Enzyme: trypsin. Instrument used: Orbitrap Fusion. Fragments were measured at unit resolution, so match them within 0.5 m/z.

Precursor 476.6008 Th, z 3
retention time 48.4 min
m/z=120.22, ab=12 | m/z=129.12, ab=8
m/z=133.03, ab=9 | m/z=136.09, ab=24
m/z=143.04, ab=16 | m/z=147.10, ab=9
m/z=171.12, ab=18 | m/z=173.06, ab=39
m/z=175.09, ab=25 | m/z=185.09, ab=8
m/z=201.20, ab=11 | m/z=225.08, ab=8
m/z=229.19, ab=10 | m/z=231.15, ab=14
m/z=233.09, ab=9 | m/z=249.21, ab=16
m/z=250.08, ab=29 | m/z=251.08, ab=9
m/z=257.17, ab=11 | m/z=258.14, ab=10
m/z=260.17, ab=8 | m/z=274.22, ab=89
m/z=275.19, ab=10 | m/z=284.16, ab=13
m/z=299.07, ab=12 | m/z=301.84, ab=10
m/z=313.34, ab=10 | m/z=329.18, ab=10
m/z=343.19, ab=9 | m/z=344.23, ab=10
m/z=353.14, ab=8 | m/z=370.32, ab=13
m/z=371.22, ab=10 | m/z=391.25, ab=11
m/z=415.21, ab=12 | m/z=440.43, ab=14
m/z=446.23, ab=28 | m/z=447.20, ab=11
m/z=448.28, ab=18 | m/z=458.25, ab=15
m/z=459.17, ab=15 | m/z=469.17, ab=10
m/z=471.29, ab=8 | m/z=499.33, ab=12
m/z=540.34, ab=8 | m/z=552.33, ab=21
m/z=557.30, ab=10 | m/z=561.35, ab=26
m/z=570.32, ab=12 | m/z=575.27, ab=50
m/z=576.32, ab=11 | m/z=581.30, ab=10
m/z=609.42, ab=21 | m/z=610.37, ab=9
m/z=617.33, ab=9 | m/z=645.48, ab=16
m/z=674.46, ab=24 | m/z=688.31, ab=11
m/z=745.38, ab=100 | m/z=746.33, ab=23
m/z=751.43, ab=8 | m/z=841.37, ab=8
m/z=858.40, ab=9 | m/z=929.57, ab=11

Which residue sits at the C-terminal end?
R, arginine.

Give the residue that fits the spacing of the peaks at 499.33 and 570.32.
Between the peaks lies a gap of 70.99, matching alanine (A), for which the residue mass is 71.04.

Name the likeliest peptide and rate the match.
SLGIQAIGLEGDVR
Match confidence: near certain, 99%
Other possibilities: none

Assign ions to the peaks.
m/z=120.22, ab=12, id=unknown | m/z=129.12, ab=8, id=unknown
m/z=133.03, ab=9, id=unknown | m/z=136.09, ab=24, id=unknown
m/z=143.04, ab=16, id=unknown | m/z=147.10, ab=9, id=unknown
m/z=171.12, ab=18, id=unknown | m/z=173.06, ab=39, id=a2
m/z=175.09, ab=25, id=y1 | m/z=185.09, ab=8, id=unknown
m/z=201.20, ab=11, id=b2 | m/z=225.08, ab=8, id=unknown
m/z=229.19, ab=10, id=unknown | m/z=231.15, ab=14, id=unknown
m/z=233.09, ab=9, id=unknown | m/z=249.21, ab=16, id=unknown
m/z=250.08, ab=29, id=unknown | m/z=251.08, ab=9, id=unknown
m/z=257.17, ab=11, id=y2-NH3 | m/z=258.14, ab=10, id=unknown
m/z=260.17, ab=8, id=unknown | m/z=274.22, ab=89, id=y2
m/z=275.19, ab=10, id=unknown | m/z=284.16, ab=13, id=unknown
m/z=299.07, ab=12, id=unknown | m/z=301.84, ab=10, id=unknown
m/z=313.34, ab=10, id=unknown | m/z=329.18, ab=10, id=unknown
m/z=343.19, ab=9, id=a4 | m/z=344.23, ab=10, id=unknown
m/z=353.14, ab=8, id=b4-H2O | m/z=370.32, ab=13, id=unknown
m/z=371.22, ab=10, id=unknown | m/z=391.25, ab=11, id=unknown
m/z=415.21, ab=12, id=unknown | m/z=440.43, ab=14, id=unknown
m/z=446.23, ab=28, id=y4 | m/z=447.20, ab=11, id=y4 M+1
m/z=448.28, ab=18, id=unknown | m/z=458.25, ab=15, id=unknown
m/z=459.17, ab=15, id=unknown | m/z=469.17, ab=10, id=unknown
m/z=471.29, ab=8, id=unknown | m/z=499.33, ab=12, id=b5
m/z=540.34, ab=8, id=unknown | m/z=552.33, ab=21, id=b6-H2O
m/z=557.30, ab=10, id=y5-H2O | m/z=561.35, ab=26, id=unknown
m/z=570.32, ab=12, id=b6 | m/z=575.27, ab=50, id=y5
m/z=576.32, ab=11, id=y5 M+1 | m/z=581.30, ab=10, id=unknown
m/z=609.42, ab=21, id=unknown | m/z=610.37, ab=9, id=unknown
m/z=617.33, ab=9, id=unknown | m/z=645.48, ab=16, id=unknown
m/z=674.46, ab=24, id=unknown | m/z=688.31, ab=11, id=y6
m/z=745.38, ab=100, id=y7 | m/z=746.33, ab=23, id=y7 M+1
m/z=751.43, ab=8, id=unknown | m/z=841.37, ab=8, id=y8-NH3
m/z=858.40, ab=9, id=y8 | m/z=929.57, ab=11, id=y9

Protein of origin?
Peroxisomal 2,4-dienoyl-CoA reductase [(3E)-enoyl-CoA-producing] (At3g12800, Q9LTV6), residues 58 to 71 (shared; other genes: 2).